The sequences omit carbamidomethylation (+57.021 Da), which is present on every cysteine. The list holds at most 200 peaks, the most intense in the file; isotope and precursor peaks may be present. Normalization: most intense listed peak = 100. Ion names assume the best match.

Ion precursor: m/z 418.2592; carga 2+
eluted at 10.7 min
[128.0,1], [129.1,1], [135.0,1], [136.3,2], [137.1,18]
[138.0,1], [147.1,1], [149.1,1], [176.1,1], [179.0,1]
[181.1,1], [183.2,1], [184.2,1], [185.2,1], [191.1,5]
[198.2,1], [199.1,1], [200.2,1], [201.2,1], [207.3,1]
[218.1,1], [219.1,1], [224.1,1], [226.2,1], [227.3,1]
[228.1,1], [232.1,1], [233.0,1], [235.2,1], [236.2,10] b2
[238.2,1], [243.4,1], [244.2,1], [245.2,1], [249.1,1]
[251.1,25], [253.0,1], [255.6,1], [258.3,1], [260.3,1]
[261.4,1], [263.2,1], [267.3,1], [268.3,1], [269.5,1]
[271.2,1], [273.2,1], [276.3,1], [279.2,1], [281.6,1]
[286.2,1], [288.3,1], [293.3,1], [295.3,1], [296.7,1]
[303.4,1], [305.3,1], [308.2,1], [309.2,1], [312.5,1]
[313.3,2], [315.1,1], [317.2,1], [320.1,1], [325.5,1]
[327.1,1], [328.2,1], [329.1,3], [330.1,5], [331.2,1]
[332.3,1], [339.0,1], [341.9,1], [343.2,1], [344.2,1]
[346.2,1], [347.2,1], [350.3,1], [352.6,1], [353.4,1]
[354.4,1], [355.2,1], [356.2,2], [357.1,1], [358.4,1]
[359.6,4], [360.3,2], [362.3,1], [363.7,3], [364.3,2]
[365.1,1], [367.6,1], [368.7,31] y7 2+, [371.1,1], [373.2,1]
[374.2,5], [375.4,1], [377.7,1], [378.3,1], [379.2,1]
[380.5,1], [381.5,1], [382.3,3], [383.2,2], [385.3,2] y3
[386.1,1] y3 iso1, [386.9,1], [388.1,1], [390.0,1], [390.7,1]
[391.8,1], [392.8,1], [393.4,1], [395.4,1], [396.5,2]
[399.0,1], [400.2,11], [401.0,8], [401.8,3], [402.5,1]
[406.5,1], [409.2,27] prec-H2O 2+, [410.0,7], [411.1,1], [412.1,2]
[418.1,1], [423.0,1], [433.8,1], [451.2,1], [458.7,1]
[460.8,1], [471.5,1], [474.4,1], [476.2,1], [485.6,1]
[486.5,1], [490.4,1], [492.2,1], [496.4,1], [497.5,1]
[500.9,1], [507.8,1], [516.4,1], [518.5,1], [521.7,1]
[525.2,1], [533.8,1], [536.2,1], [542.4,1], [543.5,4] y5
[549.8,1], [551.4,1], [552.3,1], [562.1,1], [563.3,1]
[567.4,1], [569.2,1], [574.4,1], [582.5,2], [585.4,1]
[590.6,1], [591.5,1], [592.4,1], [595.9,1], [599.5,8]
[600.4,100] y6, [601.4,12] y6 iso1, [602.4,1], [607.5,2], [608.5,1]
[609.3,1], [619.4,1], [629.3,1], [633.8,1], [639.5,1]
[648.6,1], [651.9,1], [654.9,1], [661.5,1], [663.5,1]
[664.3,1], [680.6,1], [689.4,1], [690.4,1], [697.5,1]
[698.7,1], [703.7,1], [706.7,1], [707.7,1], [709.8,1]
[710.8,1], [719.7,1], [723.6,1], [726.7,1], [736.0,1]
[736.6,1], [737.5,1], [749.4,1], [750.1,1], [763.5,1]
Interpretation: VK[Label:13C(6)15N(2)]GGTVTR[Label:13C(6)15N(4)]
ID confidence: 0.99
Modified residues: a heavy SILAC label on K2 and a heavy SILAC label on R8 | Chemical formula: C22[13C]12H64N6[15N]6O11 | Theoretical neutral mass: 834.5042 Da | Precursor error: -0.4 ppm | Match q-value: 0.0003 | Measured neutral mass: 834.504 Da | Residues the ladder does not order: G4-T5, V6-R8

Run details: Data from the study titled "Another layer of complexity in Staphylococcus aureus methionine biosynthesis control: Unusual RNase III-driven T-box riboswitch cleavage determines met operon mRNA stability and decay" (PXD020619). The sample analysed here came from Staphylococcus aureus subsp. aureus str. Newman. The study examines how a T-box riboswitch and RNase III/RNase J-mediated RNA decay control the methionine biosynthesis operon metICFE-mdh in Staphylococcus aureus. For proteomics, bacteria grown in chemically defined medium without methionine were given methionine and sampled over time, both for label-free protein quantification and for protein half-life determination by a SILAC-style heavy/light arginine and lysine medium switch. The protease here was trypsin. The technique used to fragment the peptides was CID. The fragment scans are low resolution (about ±0.5 m/z).